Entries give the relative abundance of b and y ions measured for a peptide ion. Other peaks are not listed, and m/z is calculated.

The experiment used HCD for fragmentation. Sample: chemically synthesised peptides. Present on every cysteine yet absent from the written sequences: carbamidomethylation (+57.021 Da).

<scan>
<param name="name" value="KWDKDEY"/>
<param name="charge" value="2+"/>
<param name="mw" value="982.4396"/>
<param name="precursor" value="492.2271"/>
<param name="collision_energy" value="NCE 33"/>
<mass_to_charge>182.08 315.18 337.17 401.69 430.21 554.25 558.30 669.27 673.33 802.37 855.35</mass_to_charge>
<y>84 8 4 14 37 43 10 69 14 26 100</y>
<ion>"y(1)" "b(2)" "b(5)++" "b(6)++" "b(3)" "y(4)" "b(4)" "y(5)" "b(5)" "b(6)" "y(6)"</ion>
</scan>

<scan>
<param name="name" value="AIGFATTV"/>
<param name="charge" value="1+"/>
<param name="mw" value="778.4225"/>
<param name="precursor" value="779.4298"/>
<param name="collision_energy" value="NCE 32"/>
<mass_to_charge>118.09 185.13 219.13 242.15 320.18 389.22 391.22 561.30 662.35</mass_to_charge>
<y>4 50 38 100 13 50 11 18 6</y>
<ion>"y(1)" "b(2)" "y(2)" "b(3)" "y(3)" "b(4)" "y(4)" "b(6)" "b(7)"</ion>
</scan>

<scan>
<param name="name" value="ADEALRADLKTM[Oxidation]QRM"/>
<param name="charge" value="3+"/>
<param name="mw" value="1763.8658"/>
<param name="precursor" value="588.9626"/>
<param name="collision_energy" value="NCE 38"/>
<mass_to_charge>150.06 187.07 291.13 306.16 316.11 341.65 387.15 405.70 434.22 462.24 500.24 581.25 592.82 633.33 656.34 682.30 689.87 725.39 789.91 810.40 842.40 847.42 923.48 955.48 1083.58</mass_to_charge>
<y>4 36 2 4 19 3 7 13 16 16 5 13 5 3 39 49 6 11 11 5 100 14 2 11 6</y>
<ion>"y(1)" "b(2)" "y(4)++" "y(2)" "b(3)" "y(5)++" "b(4)" "y(6)++" "y(3)" "y(7)++" "b(5)" "y(4)" "b(11)++" "y(10)++" "b(6)" "y(5)" "y(11)++" "y(12)++" "y(13)++" "y(6)" "b(8)" "y(14)++" "y(7)" "b(9)" "b(10)"</ion>
</scan>

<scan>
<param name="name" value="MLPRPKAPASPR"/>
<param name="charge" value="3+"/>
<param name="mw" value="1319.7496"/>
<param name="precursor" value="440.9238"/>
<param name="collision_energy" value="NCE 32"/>
<mass_to_charge>175.12 245.13 264.15 272.17 359.20 397.74 430.24 490.29 498.29 527.29 538.82 595.36 598.33 723.43 794.47 823.48</mass_to_charge>
<y>5 4 13 2 4 1 8 1 1 13 100 14 2 3 3 14</y>
<ion>"y(1)" "b(2)" "y(5)++" "y(2)" "y(3)" "b(7)++" "y(4)" "y(9)++" "b(4)" "y(5)" "y(10)++" "y(11)++" "y(6)" "b(6)" "b(7)" "y(8)"</ion>
</scan>

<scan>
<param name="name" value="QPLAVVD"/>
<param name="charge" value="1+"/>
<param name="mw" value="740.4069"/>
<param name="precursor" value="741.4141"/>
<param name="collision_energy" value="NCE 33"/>
<mass_to_charge>226.12 233.11 332.18 339.20 410.24 509.31 608.38 613.36</mass_to_charge>
<y>33 39 6 100 72 56 22 11</y>
<ion>"b(2)" "y(2)" "y(3)" "b(3)" "b(4)" "b(5)" "b(6)" "y(6)"</ion>
</scan>

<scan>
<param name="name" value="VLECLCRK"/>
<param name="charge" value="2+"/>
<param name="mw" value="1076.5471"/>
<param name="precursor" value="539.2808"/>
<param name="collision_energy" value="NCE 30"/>
<mass_to_charge>147.11 213.16 303.21 342.20 368.68 433.20 463.24 489.75 576.33 736.36 865.40 931.45 978.49</mass_to_charge>
<y>3 37 5 5 13 38 14 68 13 42 100 1 16</y>
<ion>"y(1)" "b(2)" "y(2)" "b(3)" "y(5)++" "y(6)++" "y(3)" "y(7)++" "y(4)" "y(5)" "y(6)" "b(7)" "y(7)"</ion>
</scan>

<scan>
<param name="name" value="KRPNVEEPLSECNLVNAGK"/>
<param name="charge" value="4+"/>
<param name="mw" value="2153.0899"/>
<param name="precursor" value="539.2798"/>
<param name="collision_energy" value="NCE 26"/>
<mass_to_charge>147.11 204.13 244.65 275.17 285.16 285.20 301.19 355.20 358.21 362.71 384.21 389.21 427.23 438.22 475.76 480.57 488.28 502.75 518.58 532.30 546.26 556.28 575.81 595.37 601.37 640.34 650.99 651.33 715.41 720.35 724.41 777.37 833.91 853.45 875.44 883.45 940.47 1004.48 1063.59 1091.52</mass_to_charge>
<y>2 9 2 10 1 1 3 1 2 4 5 40 24 15 34 1 100 2 2 66 3 9 36 1 28 60 2 3 36 24 3 73 12 8 17 2 2 3 1 3</y>
<ion>"y(1)" "y(2)" "y(5)++" "y(3)" "b(7)+++" "b(2)" "y(6)++" "b(9)+++" "y(7)++" "b(6)++" "b(10)+++" "y(4)" "b(7)++" "y(8)++" "b(8)++" "b(12)+++" "y(5)" "y(9)++" "b(13)+++" "b(9)++" "y(10)++" "b(14)+++" "b(10)++" "b(5)" "y(6)" "b(11)++" "b(17)+++" "y(12)++" "y(7)" "b(12)++" "b(6)" "b(13)++" "b(14)++" "b(7)" "y(8)" "b(15)++" "b(16)++" "y(9)" "b(9)" "y(10)"</ion>
</scan>